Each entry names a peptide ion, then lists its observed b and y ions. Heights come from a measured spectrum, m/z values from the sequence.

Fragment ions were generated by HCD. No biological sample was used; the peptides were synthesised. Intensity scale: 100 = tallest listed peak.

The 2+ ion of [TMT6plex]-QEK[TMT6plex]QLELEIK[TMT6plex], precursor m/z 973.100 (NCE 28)
358.2288 2 b_1
376.2757 8 y_1
487.2714 2 b_2
489.3598 6 y_2
607.8609 1 b_6(2+)
618.4024 2 y_3
728.9242 4 b_8(2+)
729.9684 3 y_8(2+)
731.4865 3 y_4
785.4662 2 b_9(2+)
794.4897 2 y_9(2+)
844.5293 2 b_3
860.5291 2 y_5
973.6131 100 y_6
1085.6719 2 b_5
1101.6716 1 y_7
1214.7145 5 b_6
1327.7986 3 b_7
1456.8412 7 b_8
1458.9296 1 y_8
1569.9252 3 b_9
1587.9722 2 y_9

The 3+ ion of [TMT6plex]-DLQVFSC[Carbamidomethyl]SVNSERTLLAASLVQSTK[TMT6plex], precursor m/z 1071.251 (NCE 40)
345.1971 91 b_1
376.2757 47 y_1
458.2812 40 b_2
477.3234 26 y_2
564.3555 37 y_3
586.3398 100 b_3
685.4082 56 b_4
692.4140 33 y_4
791.4824 22 y_5
808.9985 8 y_13(2+)
832.4766 24 b_5
876.4329 4 b_13(2+)
904.5665 7 y_6
919.5087 15 b_6
974.0573 3 y_16(2+)
983.4987 4 b_15(2+)
991.5985 11 y_7
1040.0408 7 b_16(2+)
1062.6356 12 y_8
1067.1074 4 y_18(2+)
1075.5593 9 b_17(2+)
1079.5393 7 b_7
1111.0779 7 b_18(2+)
1133.6727 14 y_9
1154.5939 13 b_19(2+)
1166.5713 9 b_8
1190.6388 8 y_20(2+)
1260.6702 4 b_21(2+)
1264.1730 7 y_21(2+)
1265.6398 11 b_9
1313.7073 4 y_22(2+)
1379.6826 6 b_10
1434.2786 4 y_24(2+)
1460.8885 4 y_12

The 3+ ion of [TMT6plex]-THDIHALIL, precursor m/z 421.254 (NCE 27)
132.1019 13 y_1
245.1860 5 y_2
417.2270 47 b_5(2+)
452.7455 100 b_6(2+)
509.2876 41 b_7(2+)
565.8296 5 b_8(2+)
583.3038 8 b_3
696.3878 6 b_4

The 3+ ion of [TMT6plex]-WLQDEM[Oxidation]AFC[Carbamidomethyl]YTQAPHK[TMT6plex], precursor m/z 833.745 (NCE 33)
257.1710 25 y_2(2+)
305.6974 44 y_3(2+)
341.2159 8 y_4(2+)
376.2757 41 y_1
405.2452 2 y_5(2+)
416.2495 8 b_1
455.7690 6 y_6(2+)
513.3347 24 y_2
529.3336 9 b_2
537.3007 3 y_7(2+)
610.3874 100 y_3
617.3160 3 y_8(2+)
657.3922 13 b_3
681.4245 22 y_4
690.8502 2 y_9(2+)
772.4191 12 b_4
809.4831 7 y_5
901.4617 12 b_5
910.5308 9 y_6
1048.4971 6 b_6
1073.5941 5 y_7
1119.5342 11 b_7
1233.6248 3 y_8
1266.6027 8 b_8
1426.6333 2 b_9

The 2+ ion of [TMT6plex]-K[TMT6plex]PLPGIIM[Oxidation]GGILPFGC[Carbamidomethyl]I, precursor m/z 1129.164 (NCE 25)
292.1326 3 y_2
349.1540 3 y_3
496.2224 1 y_4
587.4281 13 b_1
593.2752 100 y_5
662.9250 2 b_8(2+)
706.3593 20 y_6
719.9465 7 b_10(2+)
776.4885 32 b_11(2+)
797.5649 12 b_3
833.0305 85 b_12(2+)
881.5569 2 b_13(2+)
933.4863 4 y_9
955.0911 18 b_14(2+)
983.6018 8 b_15(2+)
1063.6172 12 b_16(2+)
1064.7233 4 b_6
1080.5216 2 y_10
1177.8073 5 b_7
1193.6057 2 y_11
1324.8427 3 b_8
1381.8641 1 b_9
1460.7640 4 y_14
1551.9697 7 b_11
1665.0537 18 b_12

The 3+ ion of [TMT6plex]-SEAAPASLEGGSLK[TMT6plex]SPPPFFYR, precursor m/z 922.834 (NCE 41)
175.1190 33 y_1
243.1290 2 y_3(2+)
317.2022 26 b_1
338.1823 8 y_2
413.7159 3 y_6(2+)
446.2448 77 b_2
485.2507 7 y_3
517.2819 88 b_3
588.3190 100 b_4
632.3191 3 y_4
684.3873 6 y_9(2+)
685.3718 7 b_5
729.3719 14 y_5
740.9293 2 y_10(2+)
756.4089 18 b_6
812.9561 1 y_12(2+)
826.4246 24 y_6
841.4668 8 y_13(2+)
843.4410 20 b_7
878.9959 9 b_14(2+)
922.5119 9 b_15(2+)
923.4774 60 y_7
956.5250 6 b_8
962.5302 2 y_15(2+)
1006.0461 2 y_16(2+)
1010.5094 22 y_8
1085.5676 5 b_9
1090.0911 4 y_18(2+)
1125.6096 1 y_19(2+)
1142.5891 3 b_10
1199.6106 2 b_11
1286.6426 4 b_12
1367.7673 4 y_9
1399.7267 2 b_13
1480.8514 1 y_10
1681.9264 3 y_13
1810.9690 1 y_14

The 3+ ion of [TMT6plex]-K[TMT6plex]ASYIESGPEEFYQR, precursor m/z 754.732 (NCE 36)
175.1190 35 y_1
294.2177 12 b_1(2+)
303.1775 9 y_2
329.7362 12 b_2(2+)
373.2523 59 b_3(2+)
454.7839 100 b_4(2+)
466.2408 12 y_3
484.7273 13 y_7(2+)
511.3260 56 b_5(2+)
513.2380 2 y_8(2+)
575.8472 91 b_6(2+)
587.4281 9 b_1
613.3093 35 y_4
619.3633 40 b_7(2+)
647.8740 46 b_8(2+)
658.4652 5 b_2
696.4004 4 b_9(2+)
742.3519 34 y_5
745.4973 11 b_3
760.9217 34 b_10(2+)
825.4430 44 b_11(2+)
871.3945 17 y_6
898.9772 12 b_12(2+)
908.5605 22 b_4
968.4472 39 y_7
980.5089 3 b_13(2+)
1021.6447 11 b_5
1025.4686 45 y_8
1044.5381 13 b_14(2+)
1112.5007 72 y_9
1150.6873 16 b_6
1237.7192 6 b_7
1241.5433 58 y_10
1294.7407 12 b_8
1354.6273 21 y_11
1517.6907 8 y_12
1604.7228 7 y_13
1675.7599 8 y_14

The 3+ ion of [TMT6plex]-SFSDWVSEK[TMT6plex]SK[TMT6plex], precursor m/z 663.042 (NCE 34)
317.2022 18 b_1
376.2757 12 y_1
410.7865 26 y_3(2+)
463.3078 15 y_2
464.2707 6 b_2
475.3078 8 y_4(2+)
518.8238 31 y_5(2+)
551.3027 5 b_3
568.3580 12 y_6(2+)
661.3976 100 y_7(2+)
666.3297 73 b_4
718.9111 5 y_8(2+)
762.4271 12 y_9(2+)
762.9086 19 b_9(2+)
806.4246 5 b_10(2+)
820.5657 4 y_3
835.9614 13 y_10(2+)
852.4089 13 b_5
949.6083 2 y_4
951.4774 8 b_6
1036.6403 9 y_5
1135.7087 2 y_6
1167.5520 4 b_8

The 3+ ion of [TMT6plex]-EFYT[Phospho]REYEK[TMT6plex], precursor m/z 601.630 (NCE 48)
359.2128 100 b_1
376.2757 86 y_1
477.2663 4 y_5(2+)
505.3183 33 y_2
506.2812 57 b_2
668.3817 21 y_3
669.3445 17 b_3
797.4243 10 y_4

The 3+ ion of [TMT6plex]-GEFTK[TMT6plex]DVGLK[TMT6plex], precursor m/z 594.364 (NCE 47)
287.1917 45 b_1
376.2757 99 y_1
416.2343 100 b_2
489.3598 23 y_2
511.3078 7 b_5(2+)
546.3813 60 y_3
559.3709 4 y_6(2+)
563.3027 35 b_3
568.8212 63 b_6(2+)
609.8947 2 y_7(2+)
618.3555 5 b_7(2+)
645.4497 49 y_4
646.8661 11 b_8(2+)
664.3503 21 b_4
683.4290 2 y_8(2+)
703.4082 2 b_9(2+)
760.4766 17 y_5
1136.6353 8 b_6
1292.7251 2 b_8

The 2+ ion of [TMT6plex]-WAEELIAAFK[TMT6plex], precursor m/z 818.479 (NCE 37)
376.2757 65 y_1
416.2495 71 b_1
487.2866 39 b_2
523.3442 63 y_2
594.3813 61 y_3
616.3292 50 b_3
665.4184 88 y_4
745.3718 99 b_4
778.5024 45 y_5
858.4559 100 b_5
891.5865 26 y_6
971.5400 58 b_6
1020.6291 20 y_7
1042.5770 49 b_7
1113.6141 29 b_8
1149.6716 18 y_8
1220.7089 28 y_9
1260.6826 7 b_9